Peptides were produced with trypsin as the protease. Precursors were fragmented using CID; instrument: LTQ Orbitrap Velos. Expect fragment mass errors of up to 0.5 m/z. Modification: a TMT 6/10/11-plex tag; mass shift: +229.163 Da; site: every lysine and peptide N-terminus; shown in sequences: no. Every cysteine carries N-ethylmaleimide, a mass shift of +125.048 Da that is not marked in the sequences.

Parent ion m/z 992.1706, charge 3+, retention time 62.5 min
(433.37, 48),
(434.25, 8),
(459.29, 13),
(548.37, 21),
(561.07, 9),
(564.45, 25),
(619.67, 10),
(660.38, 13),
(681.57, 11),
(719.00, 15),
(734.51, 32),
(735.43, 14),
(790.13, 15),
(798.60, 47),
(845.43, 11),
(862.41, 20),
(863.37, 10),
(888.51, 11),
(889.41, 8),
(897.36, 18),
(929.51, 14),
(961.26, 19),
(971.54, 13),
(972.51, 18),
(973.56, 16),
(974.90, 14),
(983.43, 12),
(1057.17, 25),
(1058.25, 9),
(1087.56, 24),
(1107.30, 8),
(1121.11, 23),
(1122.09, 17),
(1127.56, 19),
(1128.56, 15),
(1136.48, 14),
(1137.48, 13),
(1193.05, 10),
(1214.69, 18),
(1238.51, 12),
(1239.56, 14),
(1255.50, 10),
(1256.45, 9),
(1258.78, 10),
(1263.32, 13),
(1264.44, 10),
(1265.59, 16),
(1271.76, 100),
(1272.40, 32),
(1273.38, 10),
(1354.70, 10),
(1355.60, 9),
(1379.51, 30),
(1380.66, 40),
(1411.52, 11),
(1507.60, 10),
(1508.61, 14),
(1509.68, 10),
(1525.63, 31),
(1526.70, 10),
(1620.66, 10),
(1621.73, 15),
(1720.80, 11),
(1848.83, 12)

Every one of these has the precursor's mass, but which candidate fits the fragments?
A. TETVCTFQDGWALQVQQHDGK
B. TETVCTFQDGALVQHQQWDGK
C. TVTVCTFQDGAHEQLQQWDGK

B
Matches among the b and y ions: 10 for A, 20 for B and 8 for C.

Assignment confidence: 99%
Labelled peaks: 433.37 -> y2, 548.37 -> y3, 862.41 -> y5, 1127.56 -> y7, 564.45 -> y7++, 1255.50 -> y8, 1354.70 -> y9, 798.60 -> y12++, 660.38 -> b4, 888.51 -> b5, 1136.48 -> b7, 1379.51 -> b9, 719.00 -> b10++, 1507.60 -> b11, 1620.66 -> b12, 1057.17 -> b16++, 1121.11 -> b17++, 1271.76 -> b19++, 845.43 -> y5-NH3, 971.54 -> b6-H2O, 734.51 -> y4 or y10++, 434.25 -> y2 iso1, 863.37 -> y5 iso1, 1128.56 -> y7 iso1, 1137.48 -> b7 iso1, 1256.45 -> y8 iso1, 1355.60 -> y9 iso1